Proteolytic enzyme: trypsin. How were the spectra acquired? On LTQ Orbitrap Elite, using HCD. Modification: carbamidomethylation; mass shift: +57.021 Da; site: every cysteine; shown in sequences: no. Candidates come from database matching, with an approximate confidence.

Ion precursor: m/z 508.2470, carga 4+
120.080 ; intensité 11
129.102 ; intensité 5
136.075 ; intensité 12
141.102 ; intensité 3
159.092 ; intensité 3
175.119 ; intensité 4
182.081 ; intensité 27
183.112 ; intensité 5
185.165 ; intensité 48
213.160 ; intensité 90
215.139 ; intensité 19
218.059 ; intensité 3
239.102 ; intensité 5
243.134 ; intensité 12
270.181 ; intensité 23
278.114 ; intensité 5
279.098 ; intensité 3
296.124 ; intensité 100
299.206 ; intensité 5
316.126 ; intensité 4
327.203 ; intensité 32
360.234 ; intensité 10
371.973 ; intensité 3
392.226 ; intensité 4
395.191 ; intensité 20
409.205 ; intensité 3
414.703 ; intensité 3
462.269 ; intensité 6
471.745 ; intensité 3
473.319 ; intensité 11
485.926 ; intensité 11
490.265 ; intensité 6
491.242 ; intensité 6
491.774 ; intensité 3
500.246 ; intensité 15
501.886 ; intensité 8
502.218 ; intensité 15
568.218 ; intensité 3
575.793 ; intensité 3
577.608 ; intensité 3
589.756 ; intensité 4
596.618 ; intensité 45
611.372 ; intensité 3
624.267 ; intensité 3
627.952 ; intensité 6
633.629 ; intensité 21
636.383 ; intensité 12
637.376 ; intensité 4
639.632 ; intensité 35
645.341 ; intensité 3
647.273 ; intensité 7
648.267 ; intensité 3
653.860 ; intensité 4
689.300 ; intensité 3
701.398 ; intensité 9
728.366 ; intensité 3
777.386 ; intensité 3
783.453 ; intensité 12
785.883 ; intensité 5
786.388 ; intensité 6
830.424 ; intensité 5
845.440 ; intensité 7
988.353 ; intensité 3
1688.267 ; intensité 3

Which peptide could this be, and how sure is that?
IEGCDSKEEAQFYLGKR
Assignment confidence: high

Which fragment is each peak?
596.618 → y15 3+
639.632 → y16 3+
215.139 → a2
243.134 → b2
136.075 → imm(Y)
636.383 → y5
783.453 → y6
120.080 → imm(F)
473.319 → y4
485.926 → y12 3+
360.234 → y3
462.269 → YLGK internal
786.388 → y13 2+ isotope
785.883 → y13 2+
299.206 → LGK internal
392.226 → y6 2+
175.119 → y1
491.774 → y8 2+
577.608 → y14 3+
777.386 → y13-NH3 2+
624.267 → b11 2+

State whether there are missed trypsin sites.
Missed cleavages: 2; C-terminal to K7 and K16.

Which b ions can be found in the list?
b2 and b11.